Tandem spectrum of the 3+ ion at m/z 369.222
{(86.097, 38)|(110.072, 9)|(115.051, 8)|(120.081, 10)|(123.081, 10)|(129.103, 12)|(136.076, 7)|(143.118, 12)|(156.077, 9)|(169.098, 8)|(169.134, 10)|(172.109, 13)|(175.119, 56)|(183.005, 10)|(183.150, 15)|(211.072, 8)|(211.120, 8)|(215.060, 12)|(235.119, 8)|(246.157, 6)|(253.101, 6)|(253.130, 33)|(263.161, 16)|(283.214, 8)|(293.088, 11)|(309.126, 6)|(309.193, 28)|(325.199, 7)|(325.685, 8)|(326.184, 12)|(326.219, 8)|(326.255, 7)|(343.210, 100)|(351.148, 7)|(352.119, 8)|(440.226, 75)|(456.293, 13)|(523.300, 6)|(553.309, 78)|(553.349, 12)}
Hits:
#1 ARPDLPLPAR	very high, 99%
Molecular formula: C49H84N16O13
Calculated monoisotopic mass: 1104.6404 Da
Explained intensity: 61%
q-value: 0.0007
Protein: Glycoside hydrolase, family 57 (NITINOP_0006, A0A0S4KKV4)
Measured neutral mass: 1104.644 Da
Order taken from the database: A1-P3
Labelled peaks:
{(86.097, 38) <imm. L/I>|(110.072, 9) <?>|(115.051, 8) <?>|(120.081, 10) <?>|(123.081, 10) <?>|(129.103, 12) <?>|(136.076, 7) <?>|(143.118, 12) <?>|(156.077, 9) <?>|(169.098, 8) <int(PA)>|(169.134, 10) <?>|(172.109, 13) <y3(2+)>|(175.119, 56) <y1>|(183.005, 10) <?>|(183.150, 15) <?>|(211.072, 8) <?>|(211.120, 8) <b2-17>|(215.060, 12) <?>|(235.119, 8) <?>|(246.157, 6) <y2>|(253.101, 6) <?>|(253.130, 33) <?>|(263.161, 16) <?>|(283.214, 8) <?>|(293.088, 11) <?>|(309.126, 6) <?>|(309.193, 28) <?>|(325.199, 7) <b3>|(325.685, 8) <b6(2+)>|(326.184, 12) <y3-17>|(326.219, 8) <?>|(326.255, 7) <?>|(343.210, 100) <y3>|(351.148, 7) <?>|(352.119, 8) <?>|(440.226, 75) <b4>|(456.293, 13) <y4>|(523.300, 6) <?>|(553.309, 78) <b5>|(553.349, 12) <y5>}

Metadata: organism=Candidatus Nitrospira inopinata. The digesting enzyme was trypsin. Instrument = Q Exactive HF; fragmentation = HCD.